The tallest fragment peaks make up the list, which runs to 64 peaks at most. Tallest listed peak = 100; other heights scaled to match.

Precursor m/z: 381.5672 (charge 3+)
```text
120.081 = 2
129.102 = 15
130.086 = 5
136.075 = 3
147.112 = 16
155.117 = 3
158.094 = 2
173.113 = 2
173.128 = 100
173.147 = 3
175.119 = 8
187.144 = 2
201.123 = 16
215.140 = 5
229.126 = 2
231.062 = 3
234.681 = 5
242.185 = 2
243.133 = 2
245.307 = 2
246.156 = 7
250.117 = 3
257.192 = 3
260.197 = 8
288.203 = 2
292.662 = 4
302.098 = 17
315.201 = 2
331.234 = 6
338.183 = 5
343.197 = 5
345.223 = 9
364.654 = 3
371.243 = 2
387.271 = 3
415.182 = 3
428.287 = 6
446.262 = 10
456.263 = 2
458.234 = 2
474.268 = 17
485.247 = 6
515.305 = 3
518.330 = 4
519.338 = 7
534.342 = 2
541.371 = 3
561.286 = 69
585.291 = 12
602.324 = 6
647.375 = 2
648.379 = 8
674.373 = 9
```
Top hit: LKSVIQEVAR
How sure: 0.99
Also possible: none in contention
Molecular formula: C50H91N15O15
Theoretical neutral mass: 1141.6819 Da
Mass error: -1.9 ppm
Matched intensity: 18%
Backbone bonds with an ion: 8 of 9
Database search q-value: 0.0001
Neutral mass: 1141.680 Da
Peak labels: y4 = 474.268; y5-NH3 = 585.291; y3 = 345.223; y1 = 175.119; y2 = 246.156; y5 = 602.324; b4 = 428.287; y5-H2O 2+ = 292.662; y9 2+ = 515.305; b5 = 541.371; y2-NH3 = 229.126; y1-NH3 = 158.094; b2 = 242.185; y3 2+ = 173.113
Likely co-fragmented peptide: SLDDALK (2+, m/z 381.20): y1 = 147.112; b2 = 201.123; y2 = 260.197; y3 = 331.234; y4 = 446.262; y5 = 561.286; y6 = 674.373

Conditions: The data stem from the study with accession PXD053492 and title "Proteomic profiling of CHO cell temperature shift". Biological source: Cricetulus griseus. Sample details: strain: CHO-K1 (monoclonal antibody producing); material: cells; medium: SFM-II; treatment: 37 °C (no shift). Protein cleavage by trypsin. Which instrument and fragmentation? Orbitrap Eclipse and HCD.